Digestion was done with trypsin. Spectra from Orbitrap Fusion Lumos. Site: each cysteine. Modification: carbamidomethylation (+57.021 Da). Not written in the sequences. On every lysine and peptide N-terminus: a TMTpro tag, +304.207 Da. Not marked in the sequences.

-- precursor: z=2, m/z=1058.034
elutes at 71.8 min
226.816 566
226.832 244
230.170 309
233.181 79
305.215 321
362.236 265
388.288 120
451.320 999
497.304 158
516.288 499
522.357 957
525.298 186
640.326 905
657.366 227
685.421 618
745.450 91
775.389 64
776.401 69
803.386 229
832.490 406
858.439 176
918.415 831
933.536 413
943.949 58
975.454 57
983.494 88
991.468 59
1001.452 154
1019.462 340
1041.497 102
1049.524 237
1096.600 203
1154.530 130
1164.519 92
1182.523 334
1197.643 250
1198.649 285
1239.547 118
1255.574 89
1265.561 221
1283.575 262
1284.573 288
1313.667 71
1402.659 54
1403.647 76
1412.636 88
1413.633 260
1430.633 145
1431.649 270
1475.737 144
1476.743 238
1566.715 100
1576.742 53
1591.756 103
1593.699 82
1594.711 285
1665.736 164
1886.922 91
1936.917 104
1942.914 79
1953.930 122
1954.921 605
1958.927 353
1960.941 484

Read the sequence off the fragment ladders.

Neutral mass 2114.053 Da (precursor m/z 1058.034, 2+).

Starting from water plus a proton (19.018), the y series reads from the C-terminus:
y1 451.320: +432.302 = K(+304.21)
y2 522.357: +71.037 = A
y3 685.421: +163.064 = Y
y4 832.490: +147.069 = F
y5 933.536: +101.046 = T
y6 1096.600: +163.064 = Y
y7 1197.643: +101.043 = T
y9 1475.737: +278.094 = a gap that may be D + Y, or F + M, or M + M(+15.99) (this step gives no order)
Beyond the last y ion, up to the whole peptide (MH+): 639.32 = residues not identified by this step

With a proton (1.007) as the starting point, the b ladder from the N-terminus reads:
b1 362.236: +361.229 = G with the terminal +304.21
b2 525.298: +163.062 = Y
b3 640.326: +115.028 = D
b4 803.386: +163.060 = Y
b5 918.415: +115.029 = D
b6 1019.462: +101.047 = T
b7 1182.523: +163.061 = Y
b8 1283.575: +101.052 = T
b9 1430.633: +147.058 = F
b10 1593.699: +163.066 = Y
Last b ion to whole peptide (MH+, less water): 503.35 = a gap that may be A + K(+304.21) (this step gives no order)

The sequence assigned to this spectrum is GYDYDTYTFYAK, and its computed mass is 2114.049 Da.

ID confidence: near certain, 99%
Peak annotations: 305.22 intact tag, 362.24 b1, 451.32 y1, 497.30 a2, 522.36 y2, 525.30 b2, 640.33 b3, 685.42 y3, 775.39 a4, 803.39 b4, 832.49 y4, 918.42 b5, 933.54 y5, 991.47 a6, 1001.45 b6-18, 1019.46 b6, 1049.52 precursor-17^2+, 1096.60 y6, 1154.53 a7, 1164.52 b7-18, 1182.52 b7, 1197.64 y7, 1198.65 y7 iso1, 1255.57 a8, 1265.56 b8-18, 1283.58 b8, 1284.57 b8 iso1, 1412.64 b9-18, 1430.63 b9, 1475.74 y9, 1476.74 y9 iso1, 1593.70 b10